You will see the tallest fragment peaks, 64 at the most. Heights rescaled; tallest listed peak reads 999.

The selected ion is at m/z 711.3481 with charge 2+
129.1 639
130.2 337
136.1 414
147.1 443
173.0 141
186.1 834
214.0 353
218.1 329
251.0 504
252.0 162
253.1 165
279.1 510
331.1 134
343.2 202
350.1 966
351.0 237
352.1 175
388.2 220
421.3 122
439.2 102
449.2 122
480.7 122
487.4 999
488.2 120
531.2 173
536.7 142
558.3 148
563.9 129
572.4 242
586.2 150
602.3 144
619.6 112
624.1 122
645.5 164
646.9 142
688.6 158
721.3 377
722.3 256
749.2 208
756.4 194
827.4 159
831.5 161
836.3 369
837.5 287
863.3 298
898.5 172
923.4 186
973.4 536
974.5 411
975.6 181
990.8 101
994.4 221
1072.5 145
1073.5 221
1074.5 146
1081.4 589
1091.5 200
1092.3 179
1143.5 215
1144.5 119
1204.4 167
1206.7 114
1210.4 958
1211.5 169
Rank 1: MFAVHDGFEGLAK [confident]
Formula: C65H96N16O18S; Calculated mass: 1420.6809 Da; Precursor mass error: +0.5 ppm; Matched intensity: 49%; Cleavages seen: 9 of 12; Observed mass: 1420.682 Da
Peak assignments: y1 at 147.1, y2 at 218.1, y3 at 331.1, y4 at 388.2, y7 at 721.3, y8 at 836.3, y9 at 973.4, y9++ at 487.4, y10 at 1072.5, y11 at 1143.5, y11++ at 572.4, b2 at 279.1, b3 at 350.1, b4 at 449.2, b5 at 586.2, b10 at 1091.5, b11 at 1204.4, y1-H2O at 129.1, b10-H2O at 1073.5, a2 at 251.0, a5 at 558.3, b3 13C at 351.0, y9 13C at 974.5, b10-H2O 13C at 1074.5, y11 13C at 1144.5

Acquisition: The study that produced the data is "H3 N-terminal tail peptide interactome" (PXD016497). The material is from Xenopus laevis. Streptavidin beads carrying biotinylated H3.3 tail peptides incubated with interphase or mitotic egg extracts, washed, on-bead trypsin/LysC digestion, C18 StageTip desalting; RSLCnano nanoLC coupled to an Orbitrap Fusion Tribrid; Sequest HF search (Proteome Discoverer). Conditions of this sample: material: egg extract; extract: biotinylated H3.3 N-terminal tail peptide pull-down, streptavidin beads. Enzyme: trypsin. Peptides were fragmented with HCD. Fragments were measured at unit resolution, so match them within 0.5 m/z.